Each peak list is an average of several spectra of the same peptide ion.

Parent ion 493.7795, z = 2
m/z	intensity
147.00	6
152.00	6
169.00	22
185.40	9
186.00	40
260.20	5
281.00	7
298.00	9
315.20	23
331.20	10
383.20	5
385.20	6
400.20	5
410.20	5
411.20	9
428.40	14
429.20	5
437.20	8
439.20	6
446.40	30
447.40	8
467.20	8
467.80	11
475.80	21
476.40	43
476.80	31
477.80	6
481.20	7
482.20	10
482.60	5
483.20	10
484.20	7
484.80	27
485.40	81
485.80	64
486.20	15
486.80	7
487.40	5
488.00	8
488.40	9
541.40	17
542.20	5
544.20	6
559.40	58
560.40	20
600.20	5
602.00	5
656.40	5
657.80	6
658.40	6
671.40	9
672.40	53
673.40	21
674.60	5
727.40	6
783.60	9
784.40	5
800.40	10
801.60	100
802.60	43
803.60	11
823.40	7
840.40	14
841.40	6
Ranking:
1. GQEIIDALK (almost certain)
Calculated mass: 985.5444 Da
Bond coverage: 7 of 8
Taxon: Danio rerio
Ion assignments:
147.00,y1
260.20,y2
331.20,y3
446.40,y4
559.40,y5
672.40,y6
801.60,y7
186.00,b2
315.20,b3
541.40,b5
656.40,b6
727.40,b7
840.40,b8
783.60,y7-H2O
169.00,b2-NH3
298.00,b3-NH3
410.20,b4-H2O
411.20,b4-NH3
823.40,b8-NH3
428.40,b4 or y4-H2O
484.80,precursor-H2O^2
447.40,y4 iso1
560.40,y5 iso1
673.40,y6 iso1
784.40,y7-H2O iso1
802.60,y7 iso1
841.40,b8 iso1

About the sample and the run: Source species: Danio rerio. Fragmentation was carried out by CID. Low-resolution MS/MS; allow 0.5 m/z on fragment masses.